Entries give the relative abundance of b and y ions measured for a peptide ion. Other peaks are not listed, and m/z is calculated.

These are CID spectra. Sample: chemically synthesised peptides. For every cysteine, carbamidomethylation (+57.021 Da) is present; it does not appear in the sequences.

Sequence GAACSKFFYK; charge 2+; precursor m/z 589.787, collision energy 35
- 200.103   584 b(3)
- 310.176   1940 y(2)
- 360.134   499 b(4)
- 410.224   37 y(6)^2
- 435.202   41 b(8)^2
- 447.166   466 b(5)
- 457.245   1398 y(3)
- 490.239   4392 y(7)^2
- 516.734   541 b(9)^2
- 525.758   9999 y(8)^2
- 561.276   1744 y(9)^2
- 575.261   682 b(6)
- 604.313   2461 y(4)
- 722.329   1164 b(7)
- 732.408   1144 y(5)
- 819.440   4069 y(6)
- 869.397   2456 b(8)
- 979.471   1878 y(7)
- 1032.461   2773 b(9)
- 1050.508   1462 y(8)

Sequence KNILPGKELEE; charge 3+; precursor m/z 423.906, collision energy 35
- 148.060   1639 y(1)
- 235.160   1174 b(4)^2
- 243.145   104 b(2)
- 277.103   261 y(2)
- 283.687   228 b(5)^2
- 312.197   90 b(6)^2
- 324.166   40 y(5)^2
- 356.229   2269 b(3)
- 376.245   56 b(7)^2
- 390.187   27 y(3)
- 401.203   7118 y(7)^2
- 457.745   65 y(8)^2
- 469.313   5746 b(4)
- 497.308   882 b(9)^2
- 514.287   60 y(9)^2
- 519.230   59 y(4)
- 561.830   9999 b(10)^2
- 566.366   52 b(5)
- 571.309   124 y(10)^2
- 623.388   44 b(6)
- 647.325   82 y(5)
- 704.346   489 y(6)
- 751.482   8 b(7)
- 801.399   1976 y(7)
- 880.525   13 b(8)
- 914.483   1 y(8)
- 993.609   1 b(9)

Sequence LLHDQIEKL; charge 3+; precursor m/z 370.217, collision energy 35
- 132.102   234 y(1)
- 182.621   66 b(3)^2
- 195.123   57 y(3)^2
- 227.175   227 b(2)
- 240.134   2817 b(4)^2
- 251.665   608 y(4)^2
- 260.197   445 y(2)
- 304.164   617 b(5)^2
- 315.695   602 y(5)^2
- 360.706   797 b(6)^2
- 364.234   616 b(3)
- 373.208   15 y(6)^2
- 389.239   2549 y(3)
- 425.227   74 b(7)^2
- 441.738   1600 y(7)^2
- 479.261   837 b(4)
- 498.280   9999 y(8)^2
- 502.324   1180 y(4)
- 607.320   1073 b(5)
- 630.382   219 y(5)
- 720.404   79 b(6)
- 745.409   134 y(6)
- 849.446   141 b(7)
- 882.468   3 y(7)

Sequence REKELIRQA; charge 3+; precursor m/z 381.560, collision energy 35
- 187.611   5 y(3)^2
- 207.627   156 b(3)^2
- 218.114   306 y(2)
- 244.153   479 y(4)^2
- 272.148   3891 b(4)^2
- 286.151   2409 b(2)
- 300.695   1614 y(5)^2
- 328.690   6567 b(5)^2
- 365.216   270 y(6)^2
- 374.215   7079 y(3)
- 385.232   52 b(6)^2
- 414.246   6884 b(3)
- 429.264   768 y(7)^2
- 463.283   1960 b(7)^2
- 487.299   9999 y(4)
- 493.785   79 y(8)^2
- 527.312   2773 b(8)^2
- 543.289   2344 b(4)
- 600.383   5639 y(5)
- 656.373   667 b(5)
- 729.425   738 y(6)
- 769.457   59 b(6)
- 857.520   77 y(7)
- 986.563   6 y(8)

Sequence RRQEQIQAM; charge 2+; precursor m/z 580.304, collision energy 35
- 221.095   790 y(2)
- 285.659   1343 b(4)^2
- 313.210   1404 b(2)
- 349.154   720 y(3)
- 349.688   2319 b(5)^2
- 406.230   2286 b(6)^2
- 441.268   3195 b(3)
- 462.238   5283 y(4)
- 470.260   9999 b(7)^2
- 502.253   63 y(8)^2
- 505.778   3672 b(8)^2
- 570.311   2396 b(4)
- 590.297   320 y(5)
- 698.369   529 b(5)
- 719.339   108 y(6)
- 811.453   546 b(6)
- 847.398   223 y(7)
- 939.512   125 b(7)
- 1003.499   386 y(8)
- 1010.549   36 b(8)

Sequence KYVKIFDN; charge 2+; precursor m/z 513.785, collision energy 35
- 248.088   464 y(2)
- 260.168   7 b(4)^2
- 292.166   813 b(2)
- 316.710   66 b(5)^2
- 368.205   123 y(6)^2
- 390.244   220 b(6)^2
- 391.234   1546 b(3)
- 395.156   1128 y(3)
- 447.758   3376 b(7)^2
- 449.737   263 y(7)^2
- 508.240   153 y(4)
- 519.329   180 b(4)
- 632.413   1638 b(5)
- 636.335   1754 y(5)
- 735.404   5537 y(6)
- 779.481   1029 b(6)
- 894.508   550 b(7)
- 898.467   9999 y(7)

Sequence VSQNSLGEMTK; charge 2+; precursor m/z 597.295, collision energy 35
- 187.108   417 b(2)
- 248.160   934 y(2)
- 283.136   64 y(5)^2
- 315.166   555 b(3)
- 379.201   2983 y(3)
- 383.194   238 y(7)^2
- 429.209   1129 b(4)
- 440.216   136 y(8)^2
- 504.245   8700 y(9)^2
- 508.244   3386 y(4)
- 516.241   1288 b(5)
- 547.761   4997 y(10)^2
- 565.265   9999 y(5)
- 629.325   1293 b(6)
- 678.349   4316 y(6)
- 686.347   444 b(7)
- 765.381   4650 y(7)
- 815.389   1001 b(8)
- 879.424   7548 y(8)
- 946.430   632 b(9)
- 1007.483   2600 y(9)
- 1047.478   825 b(10)
- 1094.515   1539 y(10)

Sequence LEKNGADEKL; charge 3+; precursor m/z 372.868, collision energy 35
- 132.102   286 y(1)
- 186.118   41 b(3)^2
- 195.123   13 y(3)^2
- 243.134   1482 b(2)
- 243.140   1482 b(4)^2
- 252.637   264 y(4)^2
- 260.197   245 y(2)
- 271.650   56 b(5)^2
- 288.155   144 y(5)^2
- 307.169   854 b(6)^2
- 316.666   243 y(6)^2
- 364.682   1188 b(7)^2
- 371.229   12 b(3)
- 389.239   1050 y(3)
- 429.204   521 b(8)^2
- 437.735   7406 y(8)^2
- 485.272   312 b(4)
- 493.251   3957 b(9)^2
- 502.256   9999 y(9)^2
- 504.266   2595 y(4)
- 542.293   42 b(5)
- 575.304   59 y(5)
- 613.330   143 b(6)
- 632.325   77 y(6)
- 728.357   73 b(7)
- 746.368   195 y(7)
- 857.400   56 b(8)
- 874.463   7 y(8)

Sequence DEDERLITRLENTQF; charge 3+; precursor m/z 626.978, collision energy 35
- 245.077   384 b(2)
- 294.145   834 y(2)
- 323.127   43 b(5)^2
- 360.104   214 b(3)
- 379.669   362 b(6)^2
- 395.193   1116 y(3)
- 454.235   85 y(7)^2
- 486.735   241 b(8)^2
- 489.146   83 b(4)
- 504.759   127 y(8)^2
- 509.235   1067 y(4)
- 561.301   383 y(9)^2
- 564.786   2474 b(9)^2
- 617.843   1091 y(10)^2
- 621.328   15 b(10)^2
- 638.278   180 y(5)
- 645.247   180 b(5)
- 685.849   8485 b(11)^2
- 695.894   150 y(11)^2
- 742.871   6923 b(12)^2
- 751.362   834 y(6)
- 758.332   620 b(6)
- 760.415   432 y(12)^2
- 793.394   9999 b(13)^2
- 817.928   958 y(13)^2
- 871.416   160 b(7)
- 882.450   40 y(14)^2
- 907.463   87 y(7)
- 972.463   263 b(8)
- 1008.511   262 y(8)
- 1121.595   16 y(9)